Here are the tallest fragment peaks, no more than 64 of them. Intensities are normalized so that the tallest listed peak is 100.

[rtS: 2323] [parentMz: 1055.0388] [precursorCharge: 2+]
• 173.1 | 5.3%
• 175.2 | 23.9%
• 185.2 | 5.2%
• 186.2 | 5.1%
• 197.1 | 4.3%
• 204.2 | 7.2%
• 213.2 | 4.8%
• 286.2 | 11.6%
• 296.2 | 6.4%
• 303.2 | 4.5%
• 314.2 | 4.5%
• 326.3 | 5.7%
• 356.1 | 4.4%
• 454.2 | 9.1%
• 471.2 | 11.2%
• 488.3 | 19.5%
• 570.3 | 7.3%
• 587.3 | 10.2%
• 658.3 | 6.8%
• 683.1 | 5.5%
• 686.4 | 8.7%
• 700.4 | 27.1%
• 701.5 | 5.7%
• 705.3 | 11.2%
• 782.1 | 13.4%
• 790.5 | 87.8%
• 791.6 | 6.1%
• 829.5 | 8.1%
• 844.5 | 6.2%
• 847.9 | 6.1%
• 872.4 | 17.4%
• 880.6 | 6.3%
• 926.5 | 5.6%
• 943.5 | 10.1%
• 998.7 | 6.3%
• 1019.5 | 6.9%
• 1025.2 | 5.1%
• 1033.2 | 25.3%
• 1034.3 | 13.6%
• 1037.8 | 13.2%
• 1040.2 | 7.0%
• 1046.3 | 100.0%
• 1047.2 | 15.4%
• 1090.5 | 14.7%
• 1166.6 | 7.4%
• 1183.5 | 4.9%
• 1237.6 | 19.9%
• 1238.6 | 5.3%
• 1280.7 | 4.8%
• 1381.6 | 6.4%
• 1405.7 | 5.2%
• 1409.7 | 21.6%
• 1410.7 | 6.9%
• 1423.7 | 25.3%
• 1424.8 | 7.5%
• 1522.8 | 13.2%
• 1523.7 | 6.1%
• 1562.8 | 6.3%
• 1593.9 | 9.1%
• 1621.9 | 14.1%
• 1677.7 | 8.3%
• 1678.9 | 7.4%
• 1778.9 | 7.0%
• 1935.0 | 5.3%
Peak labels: 173.1 = a2, 175.2 = y1, 286.2 = a3 or y2-NH3, 296.2 = b3-H2O, 303.2 = y2, 314.2 = b3, 471.2 = y4-NH3, 488.3 = y4, 570.3 = y5-NH3, 587.3 = y5, 658.3 = a6, 686.4 = b6, 700.4 = y6, 701.5 = y6 13C, 705.3 = b12^2, 790.5 = y13^2, 829.5 = y7, 844.5 = a8, 847.9 = y14^2, 872.4 = b8, 926.5 = y8-NH3, 943.5 = y8, 998.7 = y17^2, 1019.5 = b9, 1046.3 = prec-H2O^2, 1090.5 = y9, 1166.6 = b10, 1237.6 = y10, 1238.6 = y10 13C, 1280.7 = b11, 1381.6 = a12, 1405.7 = y12-H2O, 1409.7 = b12, 1410.7 = b12 13C, 1423.7 = y12, 1424.8 = y12 13C, 1522.8 = b13, 1523.7 = b13 13C, 1562.8 = y13-NH3, 1593.9 = a14, 1621.9 = b14, 1677.7 = y14-NH3, 1678.9 = b15, 1935.0 = b17
Interpretation: LSLTDRGEFFNELVGQQR 99%
Molecular formula: C92H145N27O30 | Cleavages seen: 15 of 17 | Source protein: Integrin beta-1 (Itgb1, P09055) | Residues: 223-240 | Species: Mus musculus | Observed mass: 2108.063 Da | Specificity: one end was not made by the enzyme | Order not fixed by the main ion series: S2-L3, G7-E8

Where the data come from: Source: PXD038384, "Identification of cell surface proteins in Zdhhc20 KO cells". Sample organism: Mus musculus. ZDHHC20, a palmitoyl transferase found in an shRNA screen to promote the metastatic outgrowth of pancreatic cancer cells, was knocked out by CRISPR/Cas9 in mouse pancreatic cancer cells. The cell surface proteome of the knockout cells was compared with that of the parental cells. Conditions of this sample: material: pancreatic cancer cells; genotype: wild type (parental); extract: cell surface biotinylation enrichment. Proteins were digested with trypsin. Instrument: Orbitrap Fusion Lumos; fragmentation: HCD. Fragment m/z values are accurate only to about 0.5.